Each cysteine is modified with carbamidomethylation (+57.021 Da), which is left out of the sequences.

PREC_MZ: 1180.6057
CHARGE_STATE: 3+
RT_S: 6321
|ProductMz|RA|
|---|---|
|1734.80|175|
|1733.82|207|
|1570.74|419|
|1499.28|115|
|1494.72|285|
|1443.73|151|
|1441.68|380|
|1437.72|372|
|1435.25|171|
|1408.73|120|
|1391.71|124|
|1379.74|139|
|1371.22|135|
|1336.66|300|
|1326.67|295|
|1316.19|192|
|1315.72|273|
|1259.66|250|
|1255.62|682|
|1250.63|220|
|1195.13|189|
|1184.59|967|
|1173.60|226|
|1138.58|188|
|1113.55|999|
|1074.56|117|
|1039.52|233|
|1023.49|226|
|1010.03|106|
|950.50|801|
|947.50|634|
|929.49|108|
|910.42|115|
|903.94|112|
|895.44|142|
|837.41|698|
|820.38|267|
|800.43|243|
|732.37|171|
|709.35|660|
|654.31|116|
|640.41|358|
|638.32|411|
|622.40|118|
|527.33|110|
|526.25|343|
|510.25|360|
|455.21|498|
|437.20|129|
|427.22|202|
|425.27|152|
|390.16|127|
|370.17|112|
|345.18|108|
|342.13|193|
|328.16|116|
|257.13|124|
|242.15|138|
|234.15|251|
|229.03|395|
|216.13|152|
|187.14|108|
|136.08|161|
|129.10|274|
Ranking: {"(-17.03)-QETLAQQQLQLEQIQQLQQQLHQQLEEQK": "good"}
Calculated mass: 3538.8016 Da | Mass error: -1.8 ppm | Matched intensity: 25% | Backbone bonds with an ion: 12 of 28 | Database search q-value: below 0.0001 | Source protein: Protein piccolo (PCLO, Q9Y6V0) | Location: 3283-3311 | Species: Homo sapiens | Precursor neutral mass: 3538.795 Da | Order taken from the database: Q1-T3, E12-Q13, I14-Q18, Q19-L21, H22-K29
Matched peaks: 1039.52 -> y8 | 1408.73 -> y11 | 1010.03 -> y16 2+ | 1138.58 -> y18 2+ | 1195.13 -> y19 2+ | 1315.72 -> y21 2+ | 1379.74 -> y22 2+ | 1443.73 -> y23 2+ | 342.13 -> b3 | 455.21 -> b4 | 526.25 -> b5 | 654.31 -> b6 | 910.42 -> b8 | 1023.49 -> b9 | 129.10 -> y1-H2O | 1391.71 -> y11-NH3 | 1250.63 -> y20-NH3 2+ | 1371.22 -> y22-NH3 2+ | 1435.25 -> y23-NH3 2+ | 1499.28 -> y24-NH3 2+ | 437.20 -> b4-H2O | 427.22 -> a4 | 328.16 -> int. AQQ
Probably mixed in: KSPLTICFPEYTGPNTYEDAAAYIQAQFESK, charge 3, m/z 1180.56; its peaks: 216.13 -> b2 | 234.15 -> y2 | 510.25 -> y4 | 638.32 -> y5 | 640.41 -> b6 | 709.35 -> y6 | 800.43 -> b7 | 837.41 -> y7 | 947.50 -> b8 | 950.50 -> y8 | 1113.55 -> y9 | 1173.60 -> b10 | 1184.59 -> y10 | 1255.62 -> y11 | 1326.67 -> y12 | 1336.66 -> b11 | 1441.68 -> y13 | 1494.72 -> b13 | 1570.74 -> y14

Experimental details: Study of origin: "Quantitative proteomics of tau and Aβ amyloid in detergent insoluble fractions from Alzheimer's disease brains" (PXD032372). Organism(s): Homo sapiens. Sample conditions: material: frontal cortex; clinical group: Alzheimer's disease. Proteins were proteolysed with trypsin. The mass spectrometer used was Orbitrap Eclipse, with HCD as the fragmentation method.